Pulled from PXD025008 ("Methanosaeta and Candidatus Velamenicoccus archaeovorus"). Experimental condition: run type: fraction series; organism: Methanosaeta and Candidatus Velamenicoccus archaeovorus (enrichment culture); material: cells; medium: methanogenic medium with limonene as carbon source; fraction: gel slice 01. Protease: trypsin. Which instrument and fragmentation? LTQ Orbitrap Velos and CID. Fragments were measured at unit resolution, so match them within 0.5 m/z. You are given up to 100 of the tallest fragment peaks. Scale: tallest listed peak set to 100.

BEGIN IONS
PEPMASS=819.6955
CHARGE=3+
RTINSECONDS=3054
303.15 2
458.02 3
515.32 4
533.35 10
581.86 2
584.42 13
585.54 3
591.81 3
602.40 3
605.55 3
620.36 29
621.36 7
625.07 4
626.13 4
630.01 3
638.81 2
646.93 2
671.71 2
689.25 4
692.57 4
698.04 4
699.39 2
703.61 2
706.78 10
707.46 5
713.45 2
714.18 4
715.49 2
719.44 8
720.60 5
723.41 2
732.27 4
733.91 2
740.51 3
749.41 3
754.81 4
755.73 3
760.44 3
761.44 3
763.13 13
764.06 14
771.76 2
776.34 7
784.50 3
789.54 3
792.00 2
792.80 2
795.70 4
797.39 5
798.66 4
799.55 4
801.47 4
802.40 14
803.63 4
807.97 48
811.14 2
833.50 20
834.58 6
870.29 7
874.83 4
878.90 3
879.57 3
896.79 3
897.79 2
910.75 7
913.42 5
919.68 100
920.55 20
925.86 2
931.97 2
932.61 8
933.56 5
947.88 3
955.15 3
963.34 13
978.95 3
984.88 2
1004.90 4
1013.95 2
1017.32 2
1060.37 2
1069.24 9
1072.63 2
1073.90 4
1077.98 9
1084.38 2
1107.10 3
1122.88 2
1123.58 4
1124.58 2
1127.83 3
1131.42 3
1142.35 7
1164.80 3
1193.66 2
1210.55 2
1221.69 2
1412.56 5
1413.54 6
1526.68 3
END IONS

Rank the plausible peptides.
INEDM[Oxidation]LM[Oxidation]DESSDIVNVSTEQR
Probability: 99%

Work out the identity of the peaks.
{"y_2": 303.15, "y_4-H2O": 515.32, "y_4": 533.35, "y_5": 620.36, "y_5 isotope": 621.36, "b_12 2+": 706.78, "y_6": 719.44, "b_13 2+": 763.13, "y_7": 833.50, "y_7 isotope": 834.58, "b_7": 879.57, "b_16 2+": 919.68, "y_8": 932.61, "y_8 isotope": 933.56, "b_17 2+": 963.34, "b_19-H2O 2+": 1069.24, "b_19 2+": 1077.98, "b_9": 1123.58, "b_9 isotope": 1124.58, "b_10": 1210.55, "b_12": 1412.56}

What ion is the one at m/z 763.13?
The ion at m/z 763.13 is b_13 2+, corresponding to the first 13 residues (INEDMLMDESSDI), charge 2+.

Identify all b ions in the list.
b7, b9, b10, b12, b13, b16, b17 and b19.

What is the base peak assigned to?
That's b_16 2+ at m/z 919.68, in other words the first 16 residues (INEDMLMDESSDIVNV), charge 2+.